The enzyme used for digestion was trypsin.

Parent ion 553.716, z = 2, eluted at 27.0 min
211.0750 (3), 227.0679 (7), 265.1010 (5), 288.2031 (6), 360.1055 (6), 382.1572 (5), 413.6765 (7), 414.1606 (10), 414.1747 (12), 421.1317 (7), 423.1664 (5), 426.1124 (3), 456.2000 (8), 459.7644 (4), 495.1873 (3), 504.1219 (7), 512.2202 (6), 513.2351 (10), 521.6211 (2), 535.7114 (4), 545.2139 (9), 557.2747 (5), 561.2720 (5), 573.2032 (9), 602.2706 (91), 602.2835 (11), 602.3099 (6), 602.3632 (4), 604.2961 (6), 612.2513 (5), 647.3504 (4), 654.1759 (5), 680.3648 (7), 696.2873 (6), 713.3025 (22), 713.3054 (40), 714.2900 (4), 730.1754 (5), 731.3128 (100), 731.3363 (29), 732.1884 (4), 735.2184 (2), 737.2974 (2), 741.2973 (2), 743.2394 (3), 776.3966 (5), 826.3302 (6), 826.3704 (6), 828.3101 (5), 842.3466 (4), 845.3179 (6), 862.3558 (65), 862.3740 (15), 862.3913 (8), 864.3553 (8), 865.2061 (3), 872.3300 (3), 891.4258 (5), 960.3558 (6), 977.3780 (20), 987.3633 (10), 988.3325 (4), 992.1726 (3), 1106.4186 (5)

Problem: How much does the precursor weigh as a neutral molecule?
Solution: Multiplying (m/z − 1.00728) by 2 gives a neutral mass of 1105.417 Da.

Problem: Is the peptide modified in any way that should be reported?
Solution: Yes. To be listed: phosphorylation on Y5.

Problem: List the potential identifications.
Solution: EDMEY[Phospho]ALR (confidence 0.99)

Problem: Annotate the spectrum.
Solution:
227.0679,b2-H2O
288.2031,y2
423.1664,y6-NH3++
504.1219,internal MEY[Phospho]
602.2706,y4
713.3025,y5-H2O
714.2900,y5-NH3
730.1754,b5-H2O
731.3128,y5
862.3558,y6
960.3558,y7-NH3
977.3780,y7
1106.4186,prec